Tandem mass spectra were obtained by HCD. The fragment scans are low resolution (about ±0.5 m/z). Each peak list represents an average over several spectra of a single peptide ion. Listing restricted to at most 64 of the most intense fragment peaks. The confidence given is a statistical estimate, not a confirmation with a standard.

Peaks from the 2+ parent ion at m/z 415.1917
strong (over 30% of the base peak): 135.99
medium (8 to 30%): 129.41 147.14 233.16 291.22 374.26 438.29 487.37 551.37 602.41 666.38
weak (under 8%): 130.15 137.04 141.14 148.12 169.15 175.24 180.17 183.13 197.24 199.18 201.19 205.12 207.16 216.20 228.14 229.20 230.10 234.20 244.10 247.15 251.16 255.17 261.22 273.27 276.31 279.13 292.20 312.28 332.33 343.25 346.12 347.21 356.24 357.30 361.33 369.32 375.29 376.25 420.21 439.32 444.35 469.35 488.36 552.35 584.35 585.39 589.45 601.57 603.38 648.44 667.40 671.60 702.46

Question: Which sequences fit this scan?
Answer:
1. YDIM(ox)GSK | 99%

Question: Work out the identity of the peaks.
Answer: 130.15 [y1-NH3], 147.14 [y1], 216.20 [y2-H2O], 234.20 [y2], 251.16 [a2], 279.13 [b2], 291.22 [y3], 374.26 [b3-H2O], 375.29 [b3-H2O isotope], 438.29 [y4], 439.32 [y4 isotope], 551.37 [y5], 552.35 [y5 isotope], 666.38 [y6], 667.40 [y6 isotope]

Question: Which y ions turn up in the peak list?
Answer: y1, y2, y3, y4, y5 and y6.

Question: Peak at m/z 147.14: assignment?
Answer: The peak at m/z 147.14 comes from y1, that is, the last residue (K), charge 1+.

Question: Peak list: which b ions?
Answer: b2.